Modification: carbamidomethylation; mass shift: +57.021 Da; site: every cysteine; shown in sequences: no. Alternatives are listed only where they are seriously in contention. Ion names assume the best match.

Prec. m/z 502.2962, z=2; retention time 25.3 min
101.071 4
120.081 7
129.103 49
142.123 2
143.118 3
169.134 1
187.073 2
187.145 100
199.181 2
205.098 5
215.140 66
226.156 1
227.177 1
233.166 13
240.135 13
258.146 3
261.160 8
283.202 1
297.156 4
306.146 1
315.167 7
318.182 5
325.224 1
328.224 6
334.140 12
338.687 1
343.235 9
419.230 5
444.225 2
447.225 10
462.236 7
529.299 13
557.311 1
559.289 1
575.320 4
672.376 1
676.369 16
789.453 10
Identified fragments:
y3	343.235
y5	529.299
y6	676.369
y6(2+)	338.687
b2	215.140
b3	328.224
b7	789.453
y3-H2O	325.224
a2	187.145
internal-GE	187.073
internal-LL-CO	199.181
internal-FG	205.098
internal-KP	226.156
internal-LL	227.177
internal-LF-CO	233.166
internal-EK-H2O	240.135
internal-EK	258.146
internal-LF	261.160
internal-GEK-H2O	297.156
internal-GEK	315.167
internal-LFG	318.182
internal-FGE	334.140
internal-LFGE	447.225
internal-FGEK	462.236
immonium F	120.081
Call: TLLFGEKPV
Estimated probability: 98%
Molecular formula: C48H78N10O13; Theoretical neutral mass: 1002.5750 Da; Explained intensity: 81%; Bond coverage: 5 of 8; Measured neutral mass: 1002.578 Da; Cleavage: one end was not made by the enzyme

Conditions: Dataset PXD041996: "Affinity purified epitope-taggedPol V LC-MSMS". Sample species: Arabidopsis thaliana. Sample details: strain: T87 cell line; material: cultured cells; genotype: stably expressing 3xFLAG-10xHis-NRPE1 and GFP; extract: anti-FLAG affinity purified Pol V complex; medium: JPL3 medium. The enzyme used for digestion was trypsin. The mass spectrometer used was Q Exactive, with HCD as the fragmentation method.